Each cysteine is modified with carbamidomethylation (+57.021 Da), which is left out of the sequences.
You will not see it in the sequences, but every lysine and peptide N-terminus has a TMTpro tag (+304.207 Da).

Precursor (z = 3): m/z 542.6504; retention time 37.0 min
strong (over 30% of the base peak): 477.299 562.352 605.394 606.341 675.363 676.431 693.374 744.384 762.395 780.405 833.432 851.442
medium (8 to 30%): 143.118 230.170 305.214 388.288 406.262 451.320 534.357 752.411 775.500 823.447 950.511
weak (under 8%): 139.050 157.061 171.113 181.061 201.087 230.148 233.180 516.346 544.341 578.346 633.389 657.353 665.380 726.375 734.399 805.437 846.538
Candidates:
- TAESSAVAAT[Dehydrated]K (fairly high, 90%)
Mods: dehydration on T10; Elemental formula: C58[13C]14H122N14[15N]4O23; Calculated monoisotopic mass: 1624.9281 Da; Bond coverage: 10 of 10; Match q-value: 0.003
Peak assignments:
451.32,y1+
534.36,y2+
605.39,y3+
676.43,y4+
775.50,y5+
846.54,y6+
406.26,b1+
477.30,b2+
606.34,b3+
693.37,b4+
780.41,b5+
851.44,b6+
950.51,b7+
516.35,y2-H2O+
675.36,b4-H2O+
762.40,b5-H2O+
833.43,b6-H2O+
578.35,a3+
665.38,a4+
752.41,a5+
823.45,a6+
143.12,int AV-CO
171.11,int AV
201.09,int AE
305.21,whole tag

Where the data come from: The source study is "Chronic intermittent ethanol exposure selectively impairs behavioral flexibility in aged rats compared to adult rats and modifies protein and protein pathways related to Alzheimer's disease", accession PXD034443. Organism(s): Rattus norvegicus. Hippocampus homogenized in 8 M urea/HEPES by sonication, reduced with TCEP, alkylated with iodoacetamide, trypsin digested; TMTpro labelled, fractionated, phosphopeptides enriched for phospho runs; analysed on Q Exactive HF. Conditions of this sample: material: hippocampus; time: aged (70 weeks old at start); tmt mix: ethanol gavage and water gavage rats; fraction: 23. Enzyme used for proteolysis: trypsin. Which instrument? Q Exactive HF.